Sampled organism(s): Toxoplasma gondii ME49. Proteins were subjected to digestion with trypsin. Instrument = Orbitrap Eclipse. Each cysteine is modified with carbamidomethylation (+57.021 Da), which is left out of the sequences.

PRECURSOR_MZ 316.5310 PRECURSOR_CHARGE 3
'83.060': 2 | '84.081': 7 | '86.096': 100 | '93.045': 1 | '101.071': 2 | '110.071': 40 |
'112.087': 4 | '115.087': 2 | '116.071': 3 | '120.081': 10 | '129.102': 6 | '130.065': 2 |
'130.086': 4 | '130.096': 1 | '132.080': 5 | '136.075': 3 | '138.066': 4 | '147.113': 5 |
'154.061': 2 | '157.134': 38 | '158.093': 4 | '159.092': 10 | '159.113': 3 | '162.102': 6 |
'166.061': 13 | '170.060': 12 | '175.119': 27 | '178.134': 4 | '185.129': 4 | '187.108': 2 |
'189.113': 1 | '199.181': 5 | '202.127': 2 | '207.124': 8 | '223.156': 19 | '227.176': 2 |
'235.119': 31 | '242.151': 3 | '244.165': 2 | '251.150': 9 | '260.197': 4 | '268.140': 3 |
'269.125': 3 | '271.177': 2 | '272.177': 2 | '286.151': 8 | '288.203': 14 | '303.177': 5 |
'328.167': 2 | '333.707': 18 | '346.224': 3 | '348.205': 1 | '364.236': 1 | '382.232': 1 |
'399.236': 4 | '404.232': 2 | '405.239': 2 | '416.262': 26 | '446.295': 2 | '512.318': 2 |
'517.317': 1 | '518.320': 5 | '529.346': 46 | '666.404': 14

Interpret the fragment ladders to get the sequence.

For precursor m/z 316.5310 and charge 3+: neutral mass 946.571 Da.

y series read C-terminus first; origin at water plus a proton (19.018):
y1 175.119: +156.101 = R
y2 303.177: +128.058 = Q
y3 416.262: +113.085 = L/I
y4 529.346: +113.084 = L/I
y5 666.404: +137.058 = H
Final y -> MH+: 281.17 = a gap, not read here

So far the sequence reads <gap 281.17>HLLQR, with masses in place of the unread parts. L is written for L/I.

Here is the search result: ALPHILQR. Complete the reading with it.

- ALP: calculated 281.174, observed 281.17
Peptide mass: 946.571 Da (calculated).

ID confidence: confident
Matched peaks: Imm-L/I 86.10; Imm-Q 101.07; Imm-H 110.07; Imm-R-NH3 112.09; a2 157.13; y1-NH3 158.09; y1 175.12; b2 185.13; int. IL-CO 199.18; int. PH-CO 207.12; int. HI-CO 223.16; int. IL 227.18; int. PH 235.12; int. LQ 242.15; int. HI 251.15; y2-NH3 286.15; y2 303.18; y5++ 333.71; int. LPH 348.21; int. HIL 364.24; y6++ 382.23; y3-NH3 399.24; y3 416.26; y4-NH3 512.32; y4 529.35; y5 666.40